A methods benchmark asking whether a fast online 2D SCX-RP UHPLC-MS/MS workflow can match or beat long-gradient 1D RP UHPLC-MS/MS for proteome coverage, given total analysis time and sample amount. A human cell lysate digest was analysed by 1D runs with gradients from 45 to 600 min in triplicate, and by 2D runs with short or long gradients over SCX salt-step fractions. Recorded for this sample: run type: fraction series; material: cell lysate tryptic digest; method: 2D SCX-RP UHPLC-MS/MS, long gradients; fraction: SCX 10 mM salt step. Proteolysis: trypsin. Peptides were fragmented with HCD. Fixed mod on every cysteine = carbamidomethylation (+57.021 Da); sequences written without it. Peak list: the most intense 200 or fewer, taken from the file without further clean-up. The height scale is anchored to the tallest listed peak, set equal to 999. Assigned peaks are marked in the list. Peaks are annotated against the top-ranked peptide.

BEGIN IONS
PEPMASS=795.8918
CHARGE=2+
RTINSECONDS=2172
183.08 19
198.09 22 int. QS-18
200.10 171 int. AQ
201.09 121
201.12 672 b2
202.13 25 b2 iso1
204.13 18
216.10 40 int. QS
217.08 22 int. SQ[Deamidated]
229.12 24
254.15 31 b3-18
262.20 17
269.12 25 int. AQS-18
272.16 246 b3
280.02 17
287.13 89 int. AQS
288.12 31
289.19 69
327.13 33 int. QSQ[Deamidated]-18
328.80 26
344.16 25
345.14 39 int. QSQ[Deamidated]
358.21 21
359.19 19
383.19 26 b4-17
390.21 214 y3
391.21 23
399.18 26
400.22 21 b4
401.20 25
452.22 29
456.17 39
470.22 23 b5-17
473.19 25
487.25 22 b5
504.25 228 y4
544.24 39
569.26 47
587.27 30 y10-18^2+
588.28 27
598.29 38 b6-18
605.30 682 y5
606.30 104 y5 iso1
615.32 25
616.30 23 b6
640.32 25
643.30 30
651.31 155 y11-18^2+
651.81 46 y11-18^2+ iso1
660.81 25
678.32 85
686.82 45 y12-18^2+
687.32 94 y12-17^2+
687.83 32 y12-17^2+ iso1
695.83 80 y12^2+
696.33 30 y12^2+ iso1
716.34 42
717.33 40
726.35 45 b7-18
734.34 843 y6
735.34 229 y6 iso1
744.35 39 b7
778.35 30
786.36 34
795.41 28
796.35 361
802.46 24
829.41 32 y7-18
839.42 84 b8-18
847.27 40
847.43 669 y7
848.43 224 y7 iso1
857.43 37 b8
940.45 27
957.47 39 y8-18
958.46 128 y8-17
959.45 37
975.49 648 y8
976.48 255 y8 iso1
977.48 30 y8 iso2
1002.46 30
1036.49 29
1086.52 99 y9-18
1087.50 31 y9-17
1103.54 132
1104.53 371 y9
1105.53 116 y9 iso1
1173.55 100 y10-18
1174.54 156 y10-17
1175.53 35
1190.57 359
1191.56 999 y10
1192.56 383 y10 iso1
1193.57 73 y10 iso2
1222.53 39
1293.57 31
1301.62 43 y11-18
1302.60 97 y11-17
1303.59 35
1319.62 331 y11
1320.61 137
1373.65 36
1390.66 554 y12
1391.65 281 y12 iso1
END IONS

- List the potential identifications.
  #1 TVAQSQ[Deamidated]QLETNSQR (almost certain, 99%)

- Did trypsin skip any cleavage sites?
  Zero missed sites.

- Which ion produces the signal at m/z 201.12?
  m/z 201.12 is assigned as b2, that is, the first 2 residues (TV), charge 1+.

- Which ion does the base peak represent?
  m/z 1191.56 = y10; the last 10 residues (SQQLETNSQR), charge 1+.